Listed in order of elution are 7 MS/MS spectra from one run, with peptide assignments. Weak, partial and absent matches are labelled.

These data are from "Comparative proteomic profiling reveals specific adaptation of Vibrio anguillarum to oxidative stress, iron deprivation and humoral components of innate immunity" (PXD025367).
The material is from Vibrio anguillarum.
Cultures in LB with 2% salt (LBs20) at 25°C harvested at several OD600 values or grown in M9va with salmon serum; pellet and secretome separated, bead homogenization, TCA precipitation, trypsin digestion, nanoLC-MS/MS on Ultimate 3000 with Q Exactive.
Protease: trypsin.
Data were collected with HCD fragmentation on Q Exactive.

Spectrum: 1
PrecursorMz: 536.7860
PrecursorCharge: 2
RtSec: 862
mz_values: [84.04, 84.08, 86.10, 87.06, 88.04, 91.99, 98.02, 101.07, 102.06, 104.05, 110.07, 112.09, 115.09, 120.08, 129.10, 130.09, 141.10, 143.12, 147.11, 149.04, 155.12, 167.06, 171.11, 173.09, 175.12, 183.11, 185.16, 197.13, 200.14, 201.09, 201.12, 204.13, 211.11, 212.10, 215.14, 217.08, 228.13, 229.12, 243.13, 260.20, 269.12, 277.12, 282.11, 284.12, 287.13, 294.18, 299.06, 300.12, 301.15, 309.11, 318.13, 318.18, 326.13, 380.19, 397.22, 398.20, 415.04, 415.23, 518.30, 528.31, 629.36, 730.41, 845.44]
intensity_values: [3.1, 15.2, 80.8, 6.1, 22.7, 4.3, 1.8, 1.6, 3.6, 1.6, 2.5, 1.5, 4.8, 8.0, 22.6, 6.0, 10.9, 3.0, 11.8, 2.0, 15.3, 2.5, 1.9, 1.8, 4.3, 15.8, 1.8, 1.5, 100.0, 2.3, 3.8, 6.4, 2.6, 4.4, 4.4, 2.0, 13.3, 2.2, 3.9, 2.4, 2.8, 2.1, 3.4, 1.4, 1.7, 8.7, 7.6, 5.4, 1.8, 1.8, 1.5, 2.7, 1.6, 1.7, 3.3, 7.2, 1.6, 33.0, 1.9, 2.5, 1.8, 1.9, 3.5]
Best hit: NIDTTLPNGK
ID confidence: 0.99
Chemical formula: C45H77N13O17
Precursor error: +1.3 ppm
Organism: Vibrio anguillarum
Precursor neutral mass: 1071.557 Da
Fragment matches:
- y1, 147.11
- y2, 204.13
- y3, 318.18
- y4, 415.23
- y5, 528.31
- y6, 629.36
- y7, 730.41
- y8, 845.44
- b2, 228.13
- y1-H2O, 129.10
- y1-NH3, 130.09
- y3-NH3, 301.15
- y4-H2O, 397.22
- y4-NH3, 398.20
- b2-NH3, 211.11
- b3-NH3, 326.13
- a1, 87.06
- a2, 200.14
- internal TL-H2O, 197.13
- internal ID-CO, 201.12
- internal PN, 212.10
- internal TL, 215.14
- internal DT, 217.08
- internal ID, 229.12
- internal PNG, 269.12
- internal DTT-H2O, 300.12
- internal DTT, 318.13
- imm K-NH3, 84.08
- imm L/I, 86.10
- imm D, 88.04

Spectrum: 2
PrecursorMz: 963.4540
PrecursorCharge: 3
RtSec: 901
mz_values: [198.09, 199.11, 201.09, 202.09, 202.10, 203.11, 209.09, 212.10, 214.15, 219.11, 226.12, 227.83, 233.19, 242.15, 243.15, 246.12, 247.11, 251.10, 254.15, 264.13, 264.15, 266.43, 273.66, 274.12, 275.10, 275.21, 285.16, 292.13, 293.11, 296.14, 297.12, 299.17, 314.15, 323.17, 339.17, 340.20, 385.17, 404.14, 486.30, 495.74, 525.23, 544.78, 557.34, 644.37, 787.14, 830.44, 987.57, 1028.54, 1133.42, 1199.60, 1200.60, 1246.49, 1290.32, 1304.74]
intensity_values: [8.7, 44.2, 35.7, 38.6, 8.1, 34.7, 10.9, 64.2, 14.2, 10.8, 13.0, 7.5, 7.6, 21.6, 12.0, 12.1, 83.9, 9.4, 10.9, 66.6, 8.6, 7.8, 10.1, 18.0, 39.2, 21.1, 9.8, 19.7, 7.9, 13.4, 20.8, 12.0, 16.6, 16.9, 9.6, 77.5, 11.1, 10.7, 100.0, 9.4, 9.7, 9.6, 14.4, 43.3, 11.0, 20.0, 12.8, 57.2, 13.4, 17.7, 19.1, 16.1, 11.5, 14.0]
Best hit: QYEAENHDYLQGQIGNPTGESAPNKK
ID confidence: 0.90
Chemical formula: C123H186N36O45
Precursor error: +1.0 ppm
Organism: Vibrio anguillarum
Precursor neutral mass: 2887.340 Da
Fragment matches:
- y2, 275.21
- y4, 486.30
- y5, 557.34
- y6, 644.37
- y8, 830.44
- y10, 1028.54
- y12, 1199.60
- b2, 292.13
- b2-H2O, 274.12
- b2-NH3, 275.10
- b3-NH3, 404.14
- b9-NH3, 1133.42
- b10-NH3, 1246.49
- a2, 264.13
- internal IGN, 285.16
- internal LQG, 299.17
- internal QGQ, 314.15
- internal PNK, 340.20
- internal PTGE, 385.17
- y12 isotope, 1200.60

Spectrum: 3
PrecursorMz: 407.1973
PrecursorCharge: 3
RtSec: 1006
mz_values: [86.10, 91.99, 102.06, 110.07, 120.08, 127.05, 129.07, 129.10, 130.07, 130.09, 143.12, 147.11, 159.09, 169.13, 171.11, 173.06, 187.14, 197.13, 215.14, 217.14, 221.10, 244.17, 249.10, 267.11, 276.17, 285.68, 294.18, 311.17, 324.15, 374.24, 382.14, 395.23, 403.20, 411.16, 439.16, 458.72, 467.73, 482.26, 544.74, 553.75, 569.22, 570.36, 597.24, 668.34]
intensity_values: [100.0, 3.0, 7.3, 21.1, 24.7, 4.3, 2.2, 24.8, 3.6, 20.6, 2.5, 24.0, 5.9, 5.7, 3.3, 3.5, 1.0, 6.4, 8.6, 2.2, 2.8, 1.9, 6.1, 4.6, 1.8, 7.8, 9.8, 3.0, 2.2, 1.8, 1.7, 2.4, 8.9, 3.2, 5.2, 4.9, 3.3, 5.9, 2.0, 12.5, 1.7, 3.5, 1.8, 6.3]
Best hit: LGDEHWSTFK
ID confidence: 0.99
Chemical formula: C56H78N14O17
Precursor error: +2.6 ppm
Organism: Vibrio anguillarum
Precursor neutral mass: 1218.570 Da
Fragment matches:
- y1, 147.11
- y2, 294.18
- y3, 395.23
- y4, 482.26
- y5, 668.34
- y6 2+, 403.20
- y7 2+, 467.73
- y9 2+, 553.75
- b2, 171.11
- y1-H2O, 129.10
- y1-NH3, 130.09
- y2-H2O, 276.17
- y7-H2O 2+, 458.72
- y9-H2O 2+, 544.74
- a2, 143.12
- internal GD, 173.06
- internal EH-H2O, 249.10
- internal EH, 267.11
- internal HW, 324.15
- internal DEH, 382.14
- internal GDEH, 439.16
- imm L/I, 86.10
- imm E, 102.06
- imm H, 110.07
- imm F, 120.08
- imm W, 159.09

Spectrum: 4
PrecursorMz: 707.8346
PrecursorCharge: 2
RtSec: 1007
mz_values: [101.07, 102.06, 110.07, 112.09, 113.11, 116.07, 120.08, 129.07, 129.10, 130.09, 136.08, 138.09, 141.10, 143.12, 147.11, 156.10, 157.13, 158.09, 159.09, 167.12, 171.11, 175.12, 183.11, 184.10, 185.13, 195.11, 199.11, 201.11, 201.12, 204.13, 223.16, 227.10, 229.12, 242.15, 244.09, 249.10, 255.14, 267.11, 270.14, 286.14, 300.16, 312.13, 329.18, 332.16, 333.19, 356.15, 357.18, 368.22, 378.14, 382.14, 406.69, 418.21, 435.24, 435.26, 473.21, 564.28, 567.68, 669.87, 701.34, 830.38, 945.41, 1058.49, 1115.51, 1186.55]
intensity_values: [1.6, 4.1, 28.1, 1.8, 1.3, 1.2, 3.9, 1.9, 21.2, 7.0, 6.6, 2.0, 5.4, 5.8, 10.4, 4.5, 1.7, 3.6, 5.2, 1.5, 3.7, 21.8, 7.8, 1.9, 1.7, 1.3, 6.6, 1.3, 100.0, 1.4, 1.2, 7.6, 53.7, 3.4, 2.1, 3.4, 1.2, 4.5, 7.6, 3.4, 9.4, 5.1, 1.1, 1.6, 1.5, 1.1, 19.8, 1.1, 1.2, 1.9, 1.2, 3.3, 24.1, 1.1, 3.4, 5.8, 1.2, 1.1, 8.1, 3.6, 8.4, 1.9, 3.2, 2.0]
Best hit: DLAGIDEHEPYR
ID confidence: 0.99
Chemical formula: C61H91N17O22
Precursor error: +1.5 ppm
Organism: Vibrio anguillarum
Precursor neutral mass: 1413.655 Da
Fragment matches:
- y1, 175.12
- y3, 435.24
- y4, 564.28
- y5, 701.34
- y6, 830.38
- y7, 945.41
- y7 2+, 473.21
- y8, 1058.49
- y9, 1115.51
- y10, 1186.55
- b2, 229.12
- b3, 300.16
- b4, 357.18
- y1-NH3, 158.09
- y3-NH3, 418.21
- y6-H2O 2+, 406.69
- a2, 201.12
- a4, 329.18
- internal AG-CO, 101.07
- internal AG, 129.07
- internal GI-CO, 143.12
- internal LA-CO, 157.13
- internal GI, 171.11
- internal LA, 185.13
- internal EP-CO, 199.11
- internal EP, 227.10
- internal LAG, 242.15
- internal EH-H2O, 249.10
- internal EH, 267.11
- internal GID, 286.14
- internal DEH, 382.14
- imm E, 102.06
- imm H, 110.07
- imm R-NH3, 112.09
- imm Y, 136.08

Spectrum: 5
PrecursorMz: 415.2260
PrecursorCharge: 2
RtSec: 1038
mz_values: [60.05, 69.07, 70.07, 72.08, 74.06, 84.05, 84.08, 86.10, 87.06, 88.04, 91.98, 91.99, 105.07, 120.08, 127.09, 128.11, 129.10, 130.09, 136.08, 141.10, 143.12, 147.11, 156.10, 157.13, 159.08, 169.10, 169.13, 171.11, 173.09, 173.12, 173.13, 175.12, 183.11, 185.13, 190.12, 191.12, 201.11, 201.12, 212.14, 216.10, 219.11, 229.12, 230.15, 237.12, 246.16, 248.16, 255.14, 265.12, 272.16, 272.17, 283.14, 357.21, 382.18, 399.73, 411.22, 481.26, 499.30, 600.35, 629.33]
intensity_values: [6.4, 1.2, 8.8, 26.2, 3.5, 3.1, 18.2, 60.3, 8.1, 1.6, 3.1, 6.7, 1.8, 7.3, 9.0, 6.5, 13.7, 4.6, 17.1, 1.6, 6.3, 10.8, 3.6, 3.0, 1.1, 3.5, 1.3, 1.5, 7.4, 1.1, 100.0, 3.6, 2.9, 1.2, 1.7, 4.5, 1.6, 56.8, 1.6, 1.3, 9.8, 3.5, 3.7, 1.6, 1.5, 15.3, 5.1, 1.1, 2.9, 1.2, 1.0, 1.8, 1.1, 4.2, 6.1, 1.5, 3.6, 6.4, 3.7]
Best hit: SIAFYTK
ID confidence: 0.98
Chemical formula: C40H60N8O11
Precursor error: -0.9 ppm
Organism: Vibrio anguillarum
Precursor neutral mass: 828.437 Da
Fragment matches:
- y1, 147.11
- y2, 248.16
- y3, 411.22
- y5, 629.33
- b2, 201.12
- b3, 272.16
- y1-H2O, 129.10
- y1-NH3, 130.09
- y2-H2O, 230.15
- b2-H2O, 183.11
- a1, 60.05
- a2, 173.13
- internal IA-CO, 157.13
- internal IA, 185.13
- internal AF-CO, 191.12
- internal AF, 219.11
- internal YT-CO, 237.12
- internal YT, 265.12
- internal AFY, 382.18
- imm T, 74.06
- imm K-NH3, 84.08
- imm L/I, 86.10
- imm F, 120.08
- imm Y, 136.08

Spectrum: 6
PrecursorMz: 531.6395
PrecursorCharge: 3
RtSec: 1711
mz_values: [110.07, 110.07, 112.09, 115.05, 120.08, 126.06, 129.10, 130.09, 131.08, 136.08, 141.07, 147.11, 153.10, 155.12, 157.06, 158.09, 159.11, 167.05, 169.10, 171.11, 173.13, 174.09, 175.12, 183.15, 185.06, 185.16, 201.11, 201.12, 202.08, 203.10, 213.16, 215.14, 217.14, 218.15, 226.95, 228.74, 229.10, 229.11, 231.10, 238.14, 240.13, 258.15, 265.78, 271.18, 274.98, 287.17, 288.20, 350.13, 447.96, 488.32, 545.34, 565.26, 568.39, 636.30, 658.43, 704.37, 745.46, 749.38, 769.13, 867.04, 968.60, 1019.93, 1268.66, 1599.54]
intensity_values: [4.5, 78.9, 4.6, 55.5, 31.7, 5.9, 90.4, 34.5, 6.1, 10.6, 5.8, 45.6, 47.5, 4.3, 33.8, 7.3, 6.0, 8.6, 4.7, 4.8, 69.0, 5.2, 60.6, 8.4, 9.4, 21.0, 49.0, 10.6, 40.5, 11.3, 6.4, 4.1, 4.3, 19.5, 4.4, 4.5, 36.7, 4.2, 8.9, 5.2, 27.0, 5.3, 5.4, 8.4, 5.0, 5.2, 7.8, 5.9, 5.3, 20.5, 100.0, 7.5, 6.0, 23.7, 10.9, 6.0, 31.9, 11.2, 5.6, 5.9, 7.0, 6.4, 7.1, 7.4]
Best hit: TGKYDAIVSLGTVIR
ID confidence: 0.99
Chemical formula: C71H121N19O22
Precursor error: +2.1 ppm
Organism: Vibrio anguillarum
Precursor neutral mass: 1591.897 Da
Fragment matches:
- y1, 175.12
- y2, 288.20
- y4, 488.32
- y5, 545.34
- y6, 658.43
- y7, 745.46
- b3, 287.17
- b5, 565.26
- b6, 636.30
- b7, 749.38
- y1-NH3, 158.09
- y2-NH3, 271.18
- b2-H2O, 141.07
- a2, 131.08
- internal SLG-H2O, 240.13
- internal SLG, 258.15
- internal YDA, 350.13
- imm R-NH3, 112.09
- imm Y, 136.08

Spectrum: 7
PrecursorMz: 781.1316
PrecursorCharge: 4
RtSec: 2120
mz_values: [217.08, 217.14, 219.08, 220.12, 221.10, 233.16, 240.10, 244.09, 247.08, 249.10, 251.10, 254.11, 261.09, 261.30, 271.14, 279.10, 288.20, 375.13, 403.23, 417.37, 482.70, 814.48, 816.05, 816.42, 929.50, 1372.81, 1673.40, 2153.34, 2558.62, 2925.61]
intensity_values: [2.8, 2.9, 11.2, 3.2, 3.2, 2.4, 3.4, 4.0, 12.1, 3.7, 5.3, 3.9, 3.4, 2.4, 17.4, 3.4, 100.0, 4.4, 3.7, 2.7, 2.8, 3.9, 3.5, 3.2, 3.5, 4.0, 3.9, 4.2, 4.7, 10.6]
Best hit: MDQFQHINAQAAQALMEQHDAQLVDIR
ID confidence: 0.60
Precursor neutral mass: 3120.497 Da
Fragment matches:
- y2, 288.20
- y3, 403.23
- y7, 814.48
- y8, 929.50
- b2, 247.08
- b3, 375.13
- a2, 219.08
- internal DQ, 244.09
- internal ME, 261.09
- internal AQA, 271.14